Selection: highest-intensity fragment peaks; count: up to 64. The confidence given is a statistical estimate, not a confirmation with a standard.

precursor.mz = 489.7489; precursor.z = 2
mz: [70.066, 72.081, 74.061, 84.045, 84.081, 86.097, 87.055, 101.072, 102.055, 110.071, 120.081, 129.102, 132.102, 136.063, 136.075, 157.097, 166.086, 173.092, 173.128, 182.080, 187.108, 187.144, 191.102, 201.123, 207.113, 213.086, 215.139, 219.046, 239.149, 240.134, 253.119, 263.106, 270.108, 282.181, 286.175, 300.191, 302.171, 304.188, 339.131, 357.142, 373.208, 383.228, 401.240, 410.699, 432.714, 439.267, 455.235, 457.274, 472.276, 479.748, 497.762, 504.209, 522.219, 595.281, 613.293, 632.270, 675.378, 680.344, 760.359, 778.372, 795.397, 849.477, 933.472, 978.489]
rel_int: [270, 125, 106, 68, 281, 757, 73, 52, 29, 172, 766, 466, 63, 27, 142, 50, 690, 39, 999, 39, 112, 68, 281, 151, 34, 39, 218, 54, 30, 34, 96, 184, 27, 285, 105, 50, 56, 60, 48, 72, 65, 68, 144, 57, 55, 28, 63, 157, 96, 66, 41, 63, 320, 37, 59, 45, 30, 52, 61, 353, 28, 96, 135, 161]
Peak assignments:
  166.086 y1 +F
  253.119 y2 +S
  522.219 y5 +PDG
  778.372 y7 +KQ
  201.123 b2 +SL
  457.274 b4 +KQ
  504.209 y5-H2O
  632.270 y6-H2O
  760.359 y7-H2O
  439.267 b4-H2O
  795.397 b8-H2O
  173.128 a2
  978.489 precursor
  213.086 internal PD
  270.108 internal PDG
  357.142 internal PDGS
  70.066 immonium P
  84.045 immonium Q-NH3
  84.081 immonium K-NH3
  86.097 immonium L/I
  101.072 immonium Q
  120.081 immonium F
Plausible peptides:
#1 SLKQPDGSF - 95%
Calculated monoisotopic mass: 977.4818 Da; Precursor error: +1.5 ppm; Explained intensity: 58%; Bond coverage: 4 of 8; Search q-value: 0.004; Protein: Protein farnesyltransferase subunit beta (FNTB, P49356); Observed mass: 977.483 Da

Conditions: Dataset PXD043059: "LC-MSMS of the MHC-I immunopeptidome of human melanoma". Species of origin: Homo sapiens. Sample details: extract: MHC class I immunoprecipitated peptides. No protease step here; the peptides were measured undigested. Source instrument: orbitrap.